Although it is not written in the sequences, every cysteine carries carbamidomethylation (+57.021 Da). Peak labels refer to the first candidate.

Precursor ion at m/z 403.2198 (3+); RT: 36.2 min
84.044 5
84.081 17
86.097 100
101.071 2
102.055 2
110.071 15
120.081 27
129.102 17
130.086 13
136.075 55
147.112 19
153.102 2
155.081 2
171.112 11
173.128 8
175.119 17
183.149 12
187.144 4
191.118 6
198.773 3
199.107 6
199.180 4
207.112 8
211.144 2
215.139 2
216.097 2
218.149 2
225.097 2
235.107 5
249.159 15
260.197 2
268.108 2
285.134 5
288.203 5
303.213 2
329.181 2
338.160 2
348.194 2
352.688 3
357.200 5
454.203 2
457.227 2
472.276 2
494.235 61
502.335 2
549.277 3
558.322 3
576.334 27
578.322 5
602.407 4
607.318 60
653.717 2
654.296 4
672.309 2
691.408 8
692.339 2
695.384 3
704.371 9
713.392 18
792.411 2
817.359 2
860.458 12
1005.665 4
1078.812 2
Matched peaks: y1 +K 147.11; y2 +L 260.20; y5 +SQT 576.33; y6 +H 713.39; y6(2+) 357.20; y7 +F 860.46; b3 +LYA 348.19; y1-18 129.10; y1-17 130.09; y4-17 472.28; y5-18 558.32; y6-18 695.38; a2 249.16; internal-TL-28 187.14; internal-YA-28 207.11; internal-TL 215.14; internal-SQ 216.10; internal-HS 225.10; internal-YA 235.11; internal-FH 285.13; internal-HSQT 454.20; immonium Q-17 84.04; immonium K-17 84.08; immonium L/I 86.10; immonium Q 101.07; immonium H 110.07; immonium F 120.08; immonium Y 136.08
ID: LYAFHSQTLK
Estimated probability: 0.99
Molecular formula: C57H86N14O15; Monoisotopic mass: 1206.6397 Da; Explained intensity: 59%; Bonds covered: 5 of 9; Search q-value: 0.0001; Source protein: Putative collagen alpha-1(V) chain (G4V8A8); Organism: Schistosoma mansoni; Observed mass: 1206.638 Da; Stretches of unproven order: L1-A3, S6-T8

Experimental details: The sample analysed here came from Schistosoma mansoni. Sample details: material: esophageal fragment of adult worm; time: adult, 45 days after mouse infection. Digestion of the proteins employed trypsin. Instrument = Q Exactive HF.